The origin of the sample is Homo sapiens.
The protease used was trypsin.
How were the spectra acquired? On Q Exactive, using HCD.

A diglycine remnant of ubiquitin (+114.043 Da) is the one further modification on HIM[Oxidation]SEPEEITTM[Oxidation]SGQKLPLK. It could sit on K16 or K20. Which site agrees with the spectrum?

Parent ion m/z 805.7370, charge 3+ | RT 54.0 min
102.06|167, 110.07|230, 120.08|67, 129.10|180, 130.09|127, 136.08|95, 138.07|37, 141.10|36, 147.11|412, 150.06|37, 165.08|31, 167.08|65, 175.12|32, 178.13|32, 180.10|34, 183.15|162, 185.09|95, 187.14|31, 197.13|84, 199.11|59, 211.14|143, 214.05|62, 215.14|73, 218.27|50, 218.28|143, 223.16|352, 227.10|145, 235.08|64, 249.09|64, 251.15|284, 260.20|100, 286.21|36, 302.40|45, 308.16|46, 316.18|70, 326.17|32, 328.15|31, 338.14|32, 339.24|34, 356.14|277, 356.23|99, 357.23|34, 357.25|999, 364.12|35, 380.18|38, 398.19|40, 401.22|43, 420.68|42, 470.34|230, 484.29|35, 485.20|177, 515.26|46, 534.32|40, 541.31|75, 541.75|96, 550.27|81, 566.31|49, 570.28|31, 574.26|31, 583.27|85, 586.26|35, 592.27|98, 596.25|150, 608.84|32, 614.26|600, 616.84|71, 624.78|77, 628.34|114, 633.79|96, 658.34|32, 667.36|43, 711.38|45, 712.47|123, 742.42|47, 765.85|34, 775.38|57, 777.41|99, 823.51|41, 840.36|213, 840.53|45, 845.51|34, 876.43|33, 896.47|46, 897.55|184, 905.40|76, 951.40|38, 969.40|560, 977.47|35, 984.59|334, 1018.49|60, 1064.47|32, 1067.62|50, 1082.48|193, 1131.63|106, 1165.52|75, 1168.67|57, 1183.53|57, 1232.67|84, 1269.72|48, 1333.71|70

The peptide is HIM[Oxidation]SEPEEITTM[Oxidation]SGQK[GG]LPLK, with the modification on K16. Putting the modification on K16 matches y1+ at 147.11, y3+ at 357.25 and y4+ at 470.34; putting it on K20 does not.

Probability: 0.99
Marked peaks: y1+ +K (147.11); y2+ +L (260.20); y3+ +P (357.25); y4+ +L (470.34); y5+ +K[GG] (712.47); y6+ +Q (840.53); y7+ +G (897.55); y8+ +S (984.59); y9+ +M[Oxidation] (1131.63); y9++ (566.31); y10+ +T (1232.67); y10++ (616.84); y11+ +T (1333.71); y11++ (667.36); b2+ +HI (251.15); b3+ +M[Oxidation] (398.19); b5+ +SE (614.26); b7+ +PE (840.36); b7++ (420.68); b8+ +E (969.40); b8++ (485.20); b9+ +I (1082.48); b9++ (541.75); b10+ +T (1183.53); b10++ (592.27); y1-H2O+ (129.10); y1-NH3+ (130.09); y3-H2O+ (339.24); y6-NH3+ (823.51); y8-NH3++ (484.29); y9-CH4SO+ (1067.62); y9-CH4SO++ (534.32); y10-CH4SO+ (1168.67); y11-CH4SO+ (1269.72); b3-H2O+ (380.18); b5-CH4SO+ (550.27); b5-H2O+ (596.25); b8-CH4SO+ (905.40); b8-H2O+ (951.40); b9-CH4SO+ (1018.49); b9-H2O+ (1064.47); b10-H2O+ (1165.52); b10-H2O++ (583.27); b11-H2O++ (633.79); a2+ (223.16); a5+ (586.26); internal LP-CO (183.15); internal IT-CO (187.14); internal IT-H2O (197.13); internal EP-CO (199.11); internal LP (211.14); internal IT (215.14); internal EP (227.10); internal M[Oxidation]S (235.08); internal TM[Oxidation] (249.09); internal EPE-H2O (338.14); internal EPE (356.14); internal K[GG]L (356.23); internal M[Oxidation]SE (364.12); internal SGQK[GG] (515.26); internal GQK[GG]L (541.31); internal PEEIT (570.28); imm(E) (102.06); imm(H) (110.07)